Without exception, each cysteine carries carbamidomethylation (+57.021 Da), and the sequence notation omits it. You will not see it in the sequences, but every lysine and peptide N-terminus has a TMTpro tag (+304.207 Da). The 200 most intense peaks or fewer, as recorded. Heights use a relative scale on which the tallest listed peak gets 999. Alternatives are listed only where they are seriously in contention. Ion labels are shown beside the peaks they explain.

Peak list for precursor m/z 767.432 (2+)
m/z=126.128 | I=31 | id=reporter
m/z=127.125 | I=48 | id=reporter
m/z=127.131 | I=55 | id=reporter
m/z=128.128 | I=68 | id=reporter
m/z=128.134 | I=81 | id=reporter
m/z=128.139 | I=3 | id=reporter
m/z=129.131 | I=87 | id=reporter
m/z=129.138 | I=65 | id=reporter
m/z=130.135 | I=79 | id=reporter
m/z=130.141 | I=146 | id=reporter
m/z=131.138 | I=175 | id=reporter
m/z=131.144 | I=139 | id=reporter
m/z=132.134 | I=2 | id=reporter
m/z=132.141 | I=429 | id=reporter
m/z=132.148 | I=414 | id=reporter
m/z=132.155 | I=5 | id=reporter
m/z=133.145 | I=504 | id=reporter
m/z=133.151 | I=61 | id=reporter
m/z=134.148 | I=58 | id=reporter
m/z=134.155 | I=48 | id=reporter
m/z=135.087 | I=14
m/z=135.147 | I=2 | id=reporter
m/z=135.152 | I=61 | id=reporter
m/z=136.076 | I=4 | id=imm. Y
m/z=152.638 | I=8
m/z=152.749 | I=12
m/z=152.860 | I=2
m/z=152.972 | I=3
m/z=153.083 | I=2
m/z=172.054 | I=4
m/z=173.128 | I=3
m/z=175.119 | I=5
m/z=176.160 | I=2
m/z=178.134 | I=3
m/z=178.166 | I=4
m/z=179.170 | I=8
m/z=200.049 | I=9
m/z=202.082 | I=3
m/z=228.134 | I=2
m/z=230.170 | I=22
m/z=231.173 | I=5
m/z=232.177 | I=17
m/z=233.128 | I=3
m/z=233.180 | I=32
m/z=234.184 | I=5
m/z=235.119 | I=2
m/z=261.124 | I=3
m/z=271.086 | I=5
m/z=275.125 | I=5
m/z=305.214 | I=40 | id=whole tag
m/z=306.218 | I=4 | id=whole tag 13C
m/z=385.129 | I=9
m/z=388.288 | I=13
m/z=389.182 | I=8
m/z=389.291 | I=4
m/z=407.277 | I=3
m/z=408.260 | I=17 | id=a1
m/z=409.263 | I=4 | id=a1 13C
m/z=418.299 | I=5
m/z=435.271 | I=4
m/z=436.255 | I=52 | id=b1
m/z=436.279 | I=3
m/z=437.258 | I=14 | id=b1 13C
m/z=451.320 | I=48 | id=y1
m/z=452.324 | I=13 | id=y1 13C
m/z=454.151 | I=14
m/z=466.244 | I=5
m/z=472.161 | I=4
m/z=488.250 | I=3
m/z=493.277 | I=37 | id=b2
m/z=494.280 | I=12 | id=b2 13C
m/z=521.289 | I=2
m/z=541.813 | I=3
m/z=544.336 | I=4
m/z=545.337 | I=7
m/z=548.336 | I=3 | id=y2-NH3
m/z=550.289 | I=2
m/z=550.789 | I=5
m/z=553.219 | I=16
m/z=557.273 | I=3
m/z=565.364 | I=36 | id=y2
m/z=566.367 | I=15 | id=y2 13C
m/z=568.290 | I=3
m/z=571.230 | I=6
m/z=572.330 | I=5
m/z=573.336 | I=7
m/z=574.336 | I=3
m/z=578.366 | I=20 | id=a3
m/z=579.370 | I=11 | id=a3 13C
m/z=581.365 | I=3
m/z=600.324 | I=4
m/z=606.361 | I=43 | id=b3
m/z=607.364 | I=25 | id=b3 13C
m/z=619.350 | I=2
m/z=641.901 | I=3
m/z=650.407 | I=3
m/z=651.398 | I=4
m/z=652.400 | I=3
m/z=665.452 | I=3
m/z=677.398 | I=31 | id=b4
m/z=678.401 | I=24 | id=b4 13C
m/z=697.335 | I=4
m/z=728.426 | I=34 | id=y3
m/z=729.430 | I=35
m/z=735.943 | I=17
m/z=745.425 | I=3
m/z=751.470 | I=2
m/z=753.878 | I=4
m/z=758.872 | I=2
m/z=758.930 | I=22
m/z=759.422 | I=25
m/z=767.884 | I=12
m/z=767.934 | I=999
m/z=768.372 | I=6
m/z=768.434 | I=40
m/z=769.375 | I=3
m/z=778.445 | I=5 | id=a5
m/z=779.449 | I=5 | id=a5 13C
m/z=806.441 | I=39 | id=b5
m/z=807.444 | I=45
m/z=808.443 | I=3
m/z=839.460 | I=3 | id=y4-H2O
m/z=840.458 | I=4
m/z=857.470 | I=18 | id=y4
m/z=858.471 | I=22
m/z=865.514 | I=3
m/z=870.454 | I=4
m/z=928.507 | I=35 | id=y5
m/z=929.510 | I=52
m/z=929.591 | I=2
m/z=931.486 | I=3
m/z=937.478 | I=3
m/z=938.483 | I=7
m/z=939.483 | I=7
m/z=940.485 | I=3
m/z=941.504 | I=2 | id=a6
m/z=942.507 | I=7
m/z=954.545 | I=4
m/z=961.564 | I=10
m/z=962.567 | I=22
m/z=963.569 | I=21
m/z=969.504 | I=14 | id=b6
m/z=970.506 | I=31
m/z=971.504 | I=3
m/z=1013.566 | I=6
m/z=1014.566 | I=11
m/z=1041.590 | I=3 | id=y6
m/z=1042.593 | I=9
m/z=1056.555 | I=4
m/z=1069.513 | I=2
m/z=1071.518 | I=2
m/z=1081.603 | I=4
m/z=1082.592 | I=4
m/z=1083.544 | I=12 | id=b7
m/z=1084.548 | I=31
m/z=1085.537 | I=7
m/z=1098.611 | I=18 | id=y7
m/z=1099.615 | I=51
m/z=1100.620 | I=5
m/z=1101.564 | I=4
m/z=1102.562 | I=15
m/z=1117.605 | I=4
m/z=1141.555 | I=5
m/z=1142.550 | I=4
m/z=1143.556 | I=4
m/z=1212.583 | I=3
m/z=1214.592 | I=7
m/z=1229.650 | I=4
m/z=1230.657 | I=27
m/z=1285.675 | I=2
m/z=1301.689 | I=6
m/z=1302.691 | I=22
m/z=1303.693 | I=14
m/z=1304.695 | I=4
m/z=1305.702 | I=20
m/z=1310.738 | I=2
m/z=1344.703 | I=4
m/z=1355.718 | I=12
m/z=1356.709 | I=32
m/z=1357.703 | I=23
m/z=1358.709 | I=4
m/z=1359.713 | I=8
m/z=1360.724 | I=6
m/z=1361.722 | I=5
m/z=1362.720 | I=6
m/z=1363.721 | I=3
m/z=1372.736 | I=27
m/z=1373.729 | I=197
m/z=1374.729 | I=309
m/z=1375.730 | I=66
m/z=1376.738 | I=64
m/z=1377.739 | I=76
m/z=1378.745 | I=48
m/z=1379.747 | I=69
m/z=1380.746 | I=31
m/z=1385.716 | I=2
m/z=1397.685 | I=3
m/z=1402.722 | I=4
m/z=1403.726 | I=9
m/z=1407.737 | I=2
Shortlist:
1) MGIAEYNK [99%]
Theoretical neutral mass: 1532.8518 Da; Matched intensity: 51%; Protein's organism: Mus musculus; Measured neutral mass: 1532.849 Da; Order taken from the database: none

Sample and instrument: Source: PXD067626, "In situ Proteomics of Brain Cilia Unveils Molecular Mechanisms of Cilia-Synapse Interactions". The sample was taken from Mus musculus. Recorded for this sample: extract: streptavidin-enriched biotinylated proteins; fraction: fraction 7. The proteins underwent trypsin digestion. The fragmentation method was HCD.